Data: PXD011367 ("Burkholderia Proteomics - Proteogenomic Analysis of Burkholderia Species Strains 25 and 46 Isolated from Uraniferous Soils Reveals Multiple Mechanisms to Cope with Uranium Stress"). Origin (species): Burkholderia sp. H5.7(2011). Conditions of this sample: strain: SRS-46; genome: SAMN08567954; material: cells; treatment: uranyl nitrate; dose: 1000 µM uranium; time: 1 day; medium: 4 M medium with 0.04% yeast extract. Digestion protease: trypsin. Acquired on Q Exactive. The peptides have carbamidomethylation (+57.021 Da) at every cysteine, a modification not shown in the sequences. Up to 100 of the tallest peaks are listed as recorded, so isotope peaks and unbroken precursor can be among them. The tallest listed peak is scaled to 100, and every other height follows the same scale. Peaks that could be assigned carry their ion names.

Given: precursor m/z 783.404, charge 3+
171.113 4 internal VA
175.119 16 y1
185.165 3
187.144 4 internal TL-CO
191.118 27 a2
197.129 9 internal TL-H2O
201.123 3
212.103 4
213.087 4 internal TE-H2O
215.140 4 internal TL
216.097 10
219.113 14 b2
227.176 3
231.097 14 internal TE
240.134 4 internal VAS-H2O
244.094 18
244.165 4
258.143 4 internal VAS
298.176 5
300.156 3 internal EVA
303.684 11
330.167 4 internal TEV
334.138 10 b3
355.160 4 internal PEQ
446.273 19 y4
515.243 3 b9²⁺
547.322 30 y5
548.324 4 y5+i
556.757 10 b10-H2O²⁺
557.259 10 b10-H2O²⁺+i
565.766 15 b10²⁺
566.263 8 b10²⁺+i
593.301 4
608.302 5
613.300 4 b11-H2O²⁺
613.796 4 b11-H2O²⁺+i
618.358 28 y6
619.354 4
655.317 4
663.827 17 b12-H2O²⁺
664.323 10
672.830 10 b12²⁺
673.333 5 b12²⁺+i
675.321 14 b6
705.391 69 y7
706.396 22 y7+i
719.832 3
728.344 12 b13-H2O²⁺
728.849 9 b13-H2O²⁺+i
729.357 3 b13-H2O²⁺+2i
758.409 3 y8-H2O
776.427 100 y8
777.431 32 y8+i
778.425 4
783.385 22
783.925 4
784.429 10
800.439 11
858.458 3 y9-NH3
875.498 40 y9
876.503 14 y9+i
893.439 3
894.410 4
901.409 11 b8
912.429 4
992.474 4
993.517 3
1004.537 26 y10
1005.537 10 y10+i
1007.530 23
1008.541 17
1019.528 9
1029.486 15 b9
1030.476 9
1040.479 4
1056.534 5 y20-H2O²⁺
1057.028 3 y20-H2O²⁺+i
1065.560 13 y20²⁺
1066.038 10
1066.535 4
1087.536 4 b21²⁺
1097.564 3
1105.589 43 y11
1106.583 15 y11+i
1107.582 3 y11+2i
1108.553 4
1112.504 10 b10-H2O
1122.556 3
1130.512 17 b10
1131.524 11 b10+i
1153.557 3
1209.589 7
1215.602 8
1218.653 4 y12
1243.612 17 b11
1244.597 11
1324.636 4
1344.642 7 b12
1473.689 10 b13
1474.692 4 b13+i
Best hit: AFDANRPEQTLTEVASATGLTR, 99%
Mods: none
Explained intensity: 75%
Order not shown by the fragments: A1-F2, A4-R6, P7-E8, G19-T21